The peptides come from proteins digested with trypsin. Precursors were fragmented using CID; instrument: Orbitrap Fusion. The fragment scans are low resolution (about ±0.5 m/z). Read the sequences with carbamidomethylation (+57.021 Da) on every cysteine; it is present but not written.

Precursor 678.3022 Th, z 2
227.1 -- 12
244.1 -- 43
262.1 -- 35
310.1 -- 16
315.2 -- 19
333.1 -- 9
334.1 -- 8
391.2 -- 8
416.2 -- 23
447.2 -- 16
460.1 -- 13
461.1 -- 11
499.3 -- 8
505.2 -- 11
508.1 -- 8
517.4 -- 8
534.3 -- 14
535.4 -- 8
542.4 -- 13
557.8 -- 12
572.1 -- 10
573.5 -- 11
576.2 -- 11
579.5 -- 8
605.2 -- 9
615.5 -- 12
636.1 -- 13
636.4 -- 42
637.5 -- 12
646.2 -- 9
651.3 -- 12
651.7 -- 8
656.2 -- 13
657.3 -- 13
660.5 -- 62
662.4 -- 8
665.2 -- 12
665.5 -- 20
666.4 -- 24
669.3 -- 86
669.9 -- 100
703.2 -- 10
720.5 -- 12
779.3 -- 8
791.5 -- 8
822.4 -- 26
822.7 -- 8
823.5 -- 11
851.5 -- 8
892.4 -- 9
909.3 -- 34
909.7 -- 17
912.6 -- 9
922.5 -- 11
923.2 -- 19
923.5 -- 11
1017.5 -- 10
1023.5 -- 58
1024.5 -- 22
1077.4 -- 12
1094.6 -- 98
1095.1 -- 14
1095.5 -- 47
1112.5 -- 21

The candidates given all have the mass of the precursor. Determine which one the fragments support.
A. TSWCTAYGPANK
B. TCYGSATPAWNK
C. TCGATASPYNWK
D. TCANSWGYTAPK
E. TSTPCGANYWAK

D.

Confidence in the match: 0.99
Peak assignments: 244.1 (y2), 262.1 (b2), 315.2 (y3), 333.1 (b3), 416.2 (y4), 447.2 (b4), 534.3 (b5), 636.4 (y6), 637.5 (y6 13C), 669.3 (precursor-18(2+)), 703.2 (b6-17), 822.4 (y7), 909.3 (y8), 1023.5 (y9), 1024.5 (y9 13C), 1094.6 (y10), 1112.5 (b10)